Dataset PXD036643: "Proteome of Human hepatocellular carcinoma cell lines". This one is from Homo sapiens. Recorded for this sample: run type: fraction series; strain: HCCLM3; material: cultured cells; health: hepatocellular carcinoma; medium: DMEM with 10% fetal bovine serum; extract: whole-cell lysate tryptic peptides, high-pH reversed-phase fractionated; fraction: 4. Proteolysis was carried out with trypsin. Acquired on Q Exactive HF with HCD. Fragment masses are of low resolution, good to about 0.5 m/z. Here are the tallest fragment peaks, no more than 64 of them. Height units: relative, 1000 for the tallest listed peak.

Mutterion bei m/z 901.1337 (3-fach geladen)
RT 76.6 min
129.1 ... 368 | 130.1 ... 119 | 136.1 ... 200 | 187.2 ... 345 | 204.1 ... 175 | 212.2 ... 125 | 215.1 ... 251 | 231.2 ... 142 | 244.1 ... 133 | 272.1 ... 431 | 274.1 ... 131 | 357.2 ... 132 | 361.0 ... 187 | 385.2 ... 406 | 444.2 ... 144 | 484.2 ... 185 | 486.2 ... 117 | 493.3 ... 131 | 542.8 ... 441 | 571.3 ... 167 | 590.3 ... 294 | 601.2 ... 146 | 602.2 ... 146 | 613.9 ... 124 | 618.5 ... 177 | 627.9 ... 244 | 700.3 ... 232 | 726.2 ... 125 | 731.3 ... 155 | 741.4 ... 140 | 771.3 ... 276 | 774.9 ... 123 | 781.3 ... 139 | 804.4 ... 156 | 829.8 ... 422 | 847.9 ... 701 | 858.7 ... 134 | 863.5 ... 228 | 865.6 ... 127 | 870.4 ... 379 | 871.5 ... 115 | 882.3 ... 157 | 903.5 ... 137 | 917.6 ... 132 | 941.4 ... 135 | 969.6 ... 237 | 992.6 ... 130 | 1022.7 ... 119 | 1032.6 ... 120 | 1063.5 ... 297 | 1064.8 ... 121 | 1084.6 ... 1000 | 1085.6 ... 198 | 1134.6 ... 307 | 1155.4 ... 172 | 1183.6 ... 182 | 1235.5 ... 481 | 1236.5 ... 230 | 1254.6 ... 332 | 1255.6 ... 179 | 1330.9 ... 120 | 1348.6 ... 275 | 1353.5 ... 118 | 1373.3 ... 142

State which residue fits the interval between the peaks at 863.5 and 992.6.
The spacing of 129.1 matches glutamate (E), whose residue mass is 129.0.

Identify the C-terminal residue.
K, that is, lysine.

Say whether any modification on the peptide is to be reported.
Yes: carbamidomethylation on C19.

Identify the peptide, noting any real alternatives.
{"DVGLVKEEVDVAVITAAEC[Carbamidomethyl]LKEEGK": "secure"}

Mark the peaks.
  204.1 y2
  590.3 y5
  863.5 y7
  992.6 y8
  1063.5 y9
  1134.6 y10
  1235.5 y11
  618.5 y11^2
  1348.6 y12
  829.8 y23^3
  215.1 b2
  272.1 b3
  385.2 b4
  484.2 b5
  741.4 b7
  870.4 b8
  969.6 b9
  1084.6 b10
  542.8 b10^2
  1183.6 b11
  1254.6 b12
  627.9 b12^2
  129.1 y1-H2O
  444.2 y4-H2O
  187.2 a2
  244.1 a3
  357.2 a4
  871.5 b8 M+1
  1085.6 b10 M+1
  1236.5 y11 M+1
  1255.6 b12 M+1

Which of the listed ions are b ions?
b2, b3, b4, b5, b7, b8, b9, b10, b11 and b12.